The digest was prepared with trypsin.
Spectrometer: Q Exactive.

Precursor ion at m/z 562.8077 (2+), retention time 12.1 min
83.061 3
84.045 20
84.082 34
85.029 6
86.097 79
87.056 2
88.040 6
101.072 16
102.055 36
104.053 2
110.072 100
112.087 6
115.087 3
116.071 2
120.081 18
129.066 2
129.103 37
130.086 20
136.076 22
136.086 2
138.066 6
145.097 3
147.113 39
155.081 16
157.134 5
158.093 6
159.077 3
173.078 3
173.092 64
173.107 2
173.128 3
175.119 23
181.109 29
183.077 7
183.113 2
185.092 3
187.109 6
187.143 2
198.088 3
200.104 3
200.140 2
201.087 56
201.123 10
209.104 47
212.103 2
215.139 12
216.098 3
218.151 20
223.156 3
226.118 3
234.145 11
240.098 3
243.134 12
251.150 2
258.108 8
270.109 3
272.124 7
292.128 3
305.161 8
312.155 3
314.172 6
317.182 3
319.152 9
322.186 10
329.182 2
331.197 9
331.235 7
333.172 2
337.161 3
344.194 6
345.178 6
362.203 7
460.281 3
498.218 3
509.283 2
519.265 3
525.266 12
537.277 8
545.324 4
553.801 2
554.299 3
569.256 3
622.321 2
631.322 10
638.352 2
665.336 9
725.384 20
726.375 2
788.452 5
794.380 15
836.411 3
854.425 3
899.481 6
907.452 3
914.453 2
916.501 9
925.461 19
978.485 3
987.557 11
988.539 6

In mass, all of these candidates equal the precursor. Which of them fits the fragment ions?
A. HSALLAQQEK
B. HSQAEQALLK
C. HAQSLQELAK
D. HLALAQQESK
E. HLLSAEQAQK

The answer is C. Number of matched b and y ions: 3 for A, 3 for B, 14 for C, 6 for D and 4 for E.

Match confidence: 0.99
Labelled peaks:
- immonium E-H2O, 84.045
- immonium K-NH3, 84.082
- immonium L/I, 86.097
- immonium Q, 101.072
- immonium E, 102.055
- immonium H, 110.072
- y1-H2O, 129.103
- y1-NH3, 130.086
- y1, 147.113
- a2, 181.109
- internal QS-H2O, 198.088
- internal AQ, 200.104
- y2-H2O, 200.140
- y2-NH3, 201.123
- b2, 209.104
- internal EL-CO, 215.139
- internal QS, 216.098
- y2, 218.151
- internal QE-H2O, 240.098
- internal EL, 243.134
- internal QE, 258.108
- internal ELA, 314.172
- b3-H2O, 319.152
- internal QSL, 329.182
- y3, 331.235
- b6++, 333.172
- b3, 337.161
- y4, 460.281
- a5, 509.283
- b5-H2O, 519.265
- b5, 537.277
- p-H2O++, 553.801
- p-NH3++, 554.299
- b6, 665.336
- y7, 788.452
- b7, 794.380
- y8-NH3, 899.481
- b8, 907.452
- y8, 916.501
- y9, 987.557